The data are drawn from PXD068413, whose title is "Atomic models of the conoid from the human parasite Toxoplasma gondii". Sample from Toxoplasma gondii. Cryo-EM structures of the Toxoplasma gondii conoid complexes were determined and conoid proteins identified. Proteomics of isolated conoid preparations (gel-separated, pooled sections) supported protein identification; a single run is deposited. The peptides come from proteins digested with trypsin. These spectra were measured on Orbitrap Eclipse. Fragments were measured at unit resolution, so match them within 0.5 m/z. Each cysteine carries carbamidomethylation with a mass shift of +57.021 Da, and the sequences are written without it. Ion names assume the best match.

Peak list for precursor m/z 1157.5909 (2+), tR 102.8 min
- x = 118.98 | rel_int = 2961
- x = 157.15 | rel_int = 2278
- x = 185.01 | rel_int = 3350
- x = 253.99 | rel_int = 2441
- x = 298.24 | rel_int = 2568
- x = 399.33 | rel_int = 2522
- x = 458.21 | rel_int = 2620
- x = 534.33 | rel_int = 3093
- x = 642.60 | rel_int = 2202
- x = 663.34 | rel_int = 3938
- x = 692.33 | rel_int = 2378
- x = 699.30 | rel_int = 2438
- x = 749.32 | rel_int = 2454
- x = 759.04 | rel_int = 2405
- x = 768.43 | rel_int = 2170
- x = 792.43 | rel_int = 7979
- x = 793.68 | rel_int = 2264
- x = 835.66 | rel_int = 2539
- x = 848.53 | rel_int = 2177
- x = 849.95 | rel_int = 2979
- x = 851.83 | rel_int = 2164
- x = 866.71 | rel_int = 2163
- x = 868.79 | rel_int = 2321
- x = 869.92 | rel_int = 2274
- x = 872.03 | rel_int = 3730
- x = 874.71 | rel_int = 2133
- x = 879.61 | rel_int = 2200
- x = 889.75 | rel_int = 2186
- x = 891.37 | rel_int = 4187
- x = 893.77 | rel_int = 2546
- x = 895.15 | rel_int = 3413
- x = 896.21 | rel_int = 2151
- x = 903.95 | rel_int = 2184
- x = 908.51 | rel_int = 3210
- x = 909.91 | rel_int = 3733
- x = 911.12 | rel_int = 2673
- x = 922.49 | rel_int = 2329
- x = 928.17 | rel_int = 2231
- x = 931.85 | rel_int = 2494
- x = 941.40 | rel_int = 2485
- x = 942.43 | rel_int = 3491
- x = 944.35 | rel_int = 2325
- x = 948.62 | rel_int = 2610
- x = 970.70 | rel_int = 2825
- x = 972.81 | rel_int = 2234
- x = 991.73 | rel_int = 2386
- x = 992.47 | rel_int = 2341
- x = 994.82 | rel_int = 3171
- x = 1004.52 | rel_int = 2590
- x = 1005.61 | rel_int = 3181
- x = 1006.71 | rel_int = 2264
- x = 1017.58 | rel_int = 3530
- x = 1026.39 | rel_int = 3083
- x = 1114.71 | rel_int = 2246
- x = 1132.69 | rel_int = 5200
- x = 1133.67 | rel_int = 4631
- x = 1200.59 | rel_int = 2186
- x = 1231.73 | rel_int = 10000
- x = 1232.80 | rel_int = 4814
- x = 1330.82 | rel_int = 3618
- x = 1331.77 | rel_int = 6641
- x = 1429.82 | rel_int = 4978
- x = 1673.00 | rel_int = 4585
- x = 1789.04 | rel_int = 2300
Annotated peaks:
- 157.15: y1-18 or a2
- 185.01: b2
- 298.24: b3
- 399.33: b4
- 534.33: y4
- 642.60: b6
- 663.34: y5
- 699.30: b7
- 792.43: y6
- 891.37: y7
- 1004.52: y8
- 1114.71: y9-18
- 1132.69: y9
- 1133.67: y9 13C
- 1231.73: y10
- 1232.80: y10 13C
- 1330.82: y11
- 1429.82: y12
- 1673.00: y15
Proposed sequence: ALLTQDGGEVVVQLVEETEER
Match probability: 99%
Next best: none
Elemental formula: C98H164N26O38 | Calculated mass: 2313.1700 Da | Matched intensity: 39% | Protein match: Uncharacterized protein (TGME49_225020, S8G5Q1) | Position in protein: 748-768 | Protein's organism: Toxoplasma gondii | Order not fixed by the main ion series: A1-L2, Q5-D6, G8-E9, T18-R21